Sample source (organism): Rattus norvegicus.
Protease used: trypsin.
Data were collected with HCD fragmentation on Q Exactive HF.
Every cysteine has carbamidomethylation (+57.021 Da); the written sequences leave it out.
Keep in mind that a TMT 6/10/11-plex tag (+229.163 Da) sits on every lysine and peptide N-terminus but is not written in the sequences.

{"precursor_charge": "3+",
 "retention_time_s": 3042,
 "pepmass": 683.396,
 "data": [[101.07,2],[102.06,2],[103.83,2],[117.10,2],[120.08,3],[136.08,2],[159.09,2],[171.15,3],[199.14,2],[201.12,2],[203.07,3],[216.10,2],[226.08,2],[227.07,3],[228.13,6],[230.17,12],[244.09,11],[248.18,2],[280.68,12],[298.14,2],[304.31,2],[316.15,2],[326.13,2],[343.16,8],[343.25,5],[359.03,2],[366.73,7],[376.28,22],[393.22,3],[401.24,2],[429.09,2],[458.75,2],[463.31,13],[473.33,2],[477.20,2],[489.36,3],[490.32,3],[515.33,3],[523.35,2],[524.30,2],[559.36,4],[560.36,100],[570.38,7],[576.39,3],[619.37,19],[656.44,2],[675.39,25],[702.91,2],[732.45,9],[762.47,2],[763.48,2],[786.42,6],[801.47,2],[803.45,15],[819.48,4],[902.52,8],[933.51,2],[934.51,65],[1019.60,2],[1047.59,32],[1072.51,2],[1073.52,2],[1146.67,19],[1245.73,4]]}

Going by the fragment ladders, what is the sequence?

The 3+ precursor at m/z 683.396 corresponds to a neutral mass of 2047.166 Da.

y series, reading in from the C-terminus, initial value water plus a proton (19.018):
y1 376.28: +357.26 = K(+229.16)
y2 463.31: +87.03 = S
y3 560.36: +97.05 = P
y4 675.39: +115.03 = D
y5 803.45: +128.06 = Q
y6 902.52: +99.07 = V
Delta (MH+ - last y): 1145.65 = a gap that this step does not resolve

b ladder as read from the N-terminus, with a proton (1.007) as the base:
b1 343.25: +342.24 = L/I with the terminal +229.16
b2 490.32: +147.07 = F
b3 619.37: +129.05 = E
b4 732.45: +113.08 = L/I
b5 819.48: +87.03 = S
b6 934.51: +115.03 = D
b7 1047.59: +113.08 = L/I
b8 1146.67: +99.08 = V
b9 1245.73: +99.06 = V

LFEISDIVVQDPSK, calculated mass 2047.161 Da, is the peptide that was matched. The masses do not tell L from I, so that choice is not read from the ladders.

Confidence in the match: confident, 99%
Ions assigned:
ion	m/z
y1	376.28
y2	463.31
y3	560.36
y3++	280.68
y4	675.39
y5	803.45
y6	902.52
b1	343.25
b2	490.32
b3	619.37
b4	732.45
b5	819.48
b6	934.51
b7	1047.59
b8	1146.67
b9	1245.73
y5-NH3	786.42
y5-H2O++	393.22
b5-H2O	801.47
a7	1019.60
internal-VV-CO	171.15
internal-VV	199.14
internal-IS	201.12
internal-SD	203.07
internal-QD-CO	216.10
internal-VQ	228.13
internal-QD	244.09
internal-ISD-H2O	298.14
internal-ISD	316.15
internal-VQD	343.16
immonium Q	101.07
immonium E	102.06
immonium F	120.08
cleaved tag	230.17